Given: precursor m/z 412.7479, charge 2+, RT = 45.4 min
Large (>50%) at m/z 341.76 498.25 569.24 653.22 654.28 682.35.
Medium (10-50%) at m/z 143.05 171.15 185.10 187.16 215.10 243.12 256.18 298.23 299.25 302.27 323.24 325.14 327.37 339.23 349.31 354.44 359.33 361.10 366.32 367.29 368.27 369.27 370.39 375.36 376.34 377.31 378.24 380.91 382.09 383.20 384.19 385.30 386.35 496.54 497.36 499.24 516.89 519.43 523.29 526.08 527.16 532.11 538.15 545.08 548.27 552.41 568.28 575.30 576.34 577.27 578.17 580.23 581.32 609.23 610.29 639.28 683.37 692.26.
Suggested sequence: AALAEALR[+10.0083]
Reliability: secure, 99%
Other candidates: none close
Modifications: a heavy SILAC label on R8
Calculated monoisotopic mass: 823.4791 Da
Error: +2.6 ppm
Cleavages seen: 7 of 7
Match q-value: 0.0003
Species: Homo sapiens
Precursor neutral mass: 823.481 Da
Order not shown by the fragments: none
What each peak is: [(569.24, "y5"), (341.76, "y6^2+"), (498.25, "y4"), (682.35, "y6"), (369.27, "y3"), (377.31, "y7^2+"), (185.10, "y1"), (298.23, "y2"), (256.18, "b3"), (143.05, "b2"), (499.24, "y4 isotope"), (683.37, "y6 isotope")]

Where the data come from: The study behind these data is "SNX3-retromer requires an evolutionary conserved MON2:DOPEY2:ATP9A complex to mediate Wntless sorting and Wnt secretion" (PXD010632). The sample originates from Homo sapiens. Conditions of this sample: strain: RPE-1; material: cell lysate; extract: GFP nanotrap immunoprecipitation; silac channels: GFP (light), GFP-SNX3 (medium), GFP-SNX12 (heavy). Protease used: trypsin. Measured on LTQ Orbitrap Velos (CID). The fragment scans are low resolution (about ±0.5 m/z).